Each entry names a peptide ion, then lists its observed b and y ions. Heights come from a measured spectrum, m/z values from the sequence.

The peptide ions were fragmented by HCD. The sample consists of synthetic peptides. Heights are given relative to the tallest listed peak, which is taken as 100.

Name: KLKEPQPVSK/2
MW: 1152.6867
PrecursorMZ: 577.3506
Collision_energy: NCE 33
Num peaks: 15
147.113 27 y1
234.145 67 y2
242.186 25 b2
411.248 16 b7^2+
430.266 68 y4
456.761 29 y8^2+
499.324 17 b4
513.303 19 y9^2+
655.377 100 y6
724.435 29 b6
784.420 40 y7
912.515 73 y8
920.556 22 b8
1007.588 10 b9
1025.599 49 y9

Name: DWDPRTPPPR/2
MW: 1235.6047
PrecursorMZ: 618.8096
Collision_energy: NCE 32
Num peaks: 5
175.119 2 y1
410.743 100 y7^2+
466.277 3 y4
561.296 7 y9^2+
567.325 2 y5

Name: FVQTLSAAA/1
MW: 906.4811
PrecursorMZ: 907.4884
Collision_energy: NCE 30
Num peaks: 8
161.092 6 y2
247.144 49 b2
319.161 10 y4
375.203 100 b3
476.250 89 b4
589.334 20 b5
676.366 13 b6
747.404 10 b7

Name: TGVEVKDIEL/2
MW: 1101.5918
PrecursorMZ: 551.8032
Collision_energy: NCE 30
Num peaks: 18
132.102 100 y1
159.076 54 b2
258.145 47 b3
261.145 10 y2
365.193 4 b7^2+
387.187 35 b4
421.735 4 b8^2+
472.769 6 y8^2+
486.256 51 b5
614.351 6 b6
617.350 35 y5
716.419 37 y6
729.378 40 b7
842.462 46 b8
845.461 58 y7
944.530 13 y8
971.504 41 b9
1001.551 10 y9

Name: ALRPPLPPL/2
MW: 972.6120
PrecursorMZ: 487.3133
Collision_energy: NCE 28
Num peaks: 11
229.155 20 y2
268.171 2 b5^2+
324.713 3 b6^2+
326.207 76 y3
341.230 6 b3
373.240 17 b7^2+
421.766 4 b8^2+
633.397 3 y6
648.419 100 b6
745.472 2 b7
789.498 3 y7

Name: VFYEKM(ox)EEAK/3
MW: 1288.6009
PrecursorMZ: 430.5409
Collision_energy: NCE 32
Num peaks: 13
147.113 100 y1
218.150 82 y2
247.144 24 b2
347.193 15 y3
376.186 25 y6^2+
440.708 19 y7^2+
476.235 30 y4
522.239 76 y8^2+
595.774 45 y9^2+
623.271 35 y5
751.365 44 y6
880.408 41 y7
1043.471 7 y8

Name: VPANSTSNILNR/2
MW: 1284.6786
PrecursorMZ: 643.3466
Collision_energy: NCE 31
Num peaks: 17
175.119 5 y1
197.128 16 b2
268.166 6 b3
289.162 7 y2
382.208 5 b4
402.246 11 y3
469.241 2 b5
515.330 5 y4
593.812 100 y11^2+
629.373 8 y5
716.405 22 y6
771.363 1 b8
817.453 24 y7
904.485 30 y8
1018.528 42 y9
1089.565 51 y10
1186.617 10 y11

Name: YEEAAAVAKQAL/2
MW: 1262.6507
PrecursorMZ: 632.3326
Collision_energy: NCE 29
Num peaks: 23
132.102 15 y1
203.139 15 y2
293.113 100 b2
331.198 10 y3
422.156 40 b3
459.293 26 y4
493.193 21 b4
530.330 41 y5
531.267 4 b10^2+
564.230 11 b5
566.785 2 b11^2+
629.398 23 y6
635.267 12 b6
700.435 29 y7
734.336 7 b7
771.472 20 y8
805.373 3 b8
842.509 13 y9
933.468 2 b9
971.552 18 y10
1061.526 6 b10
1100.595 3 y11
1132.563 3 b11

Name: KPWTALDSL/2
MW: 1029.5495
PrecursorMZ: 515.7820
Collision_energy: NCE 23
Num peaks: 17
132.102 47 y1
219.134 69 y2
226.155 11 b2
334.161 13 y3
349.205 2 b6^2+
406.719 11 b7^2+
412.234 10 b3
447.245 3 y4
450.235 32 b8^2+
513.282 9 b4
518.282 3 y5
584.319 23 b5
619.330 3 y6
697.403 53 b6
805.409 5 y7
812.430 100 b7
899.462 89 b8

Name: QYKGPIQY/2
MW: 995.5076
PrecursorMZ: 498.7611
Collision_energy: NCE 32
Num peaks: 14
182.081 100 y1
287.653 7 b5^2+
292.129 72 b2
310.140 15 y2
344.195 5 b6^2+
408.224 5 b7^2+
420.224 1 b3
477.246 8 b4
574.298 6 b5
577.298 3 y5
687.382 26 b6
705.393 19 y6
815.441 7 b7
868.456 5 y7

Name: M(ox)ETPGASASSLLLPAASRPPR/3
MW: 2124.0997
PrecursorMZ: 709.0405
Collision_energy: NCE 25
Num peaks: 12
277.085 26 b2
378.133 23 b3
603.244 1 b6
682.904 2 y13^2+
683.395 2 y6
718.423 4 y14^2+
761.939 9 y15^2+
797.457 4 y16^2+
825.968 5 y17^2+
874.494 100 y18^2+
925.018 17 y19^2+
989.539 2 y20^2+

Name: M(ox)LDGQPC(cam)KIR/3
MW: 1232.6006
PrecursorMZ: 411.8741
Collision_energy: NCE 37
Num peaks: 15
175.119 45 y1
208.653 1 y3^2+
261.127 5 b2
288.203 35 y2
288.668 3 y4^2+
337.194 40 y5^2+
376.154 2 b3
416.298 41 y3
429.734 2 y7^2+
433.175 2 b4
487.248 3 y8^2+
576.329 50 y4
673.381 100 y5
858.461 5 y7
973.488 2 y8

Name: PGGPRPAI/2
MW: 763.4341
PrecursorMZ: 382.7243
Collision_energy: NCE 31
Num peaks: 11
132.102 2 y1
155.081 8 b2
212.103 3 b3
233.132 1 b5^2+
300.192 7 y3
317.177 2 b7^2+
465.257 3 b5
553.346 7 y5
610.367 20 y6
633.347 4 b7
667.389 100 y7

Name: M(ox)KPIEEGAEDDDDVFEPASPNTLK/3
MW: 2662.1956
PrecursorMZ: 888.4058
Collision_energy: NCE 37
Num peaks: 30
147.113 10 y1
260.197 5 y2
276.138 22 b2
330.190 2 y6^2+
361.245 11 y3
401.194 3 b7^2+
414.235 22 y8^2+
436.713 2 b8^2+
475.287 5 y4
486.274 10 b4
558.747 3 b10^2+
572.340 71 y5
615.317 7 b5
616.261 1 b11^2+
659.372 34 y6
673.774 2 b12^2+
730.409 19 y7
731.288 6 b13^2+
744.360 7 b6
801.381 4 b7
827.462 100 y8
872.418 9 b8
956.505 12 y9
1001.461 6 b9
1103.573 18 y10
1116.488 3 b10
1202.642 2 y11
1346.542 1 b12
1461.569 9 b13
1560.637 2 b14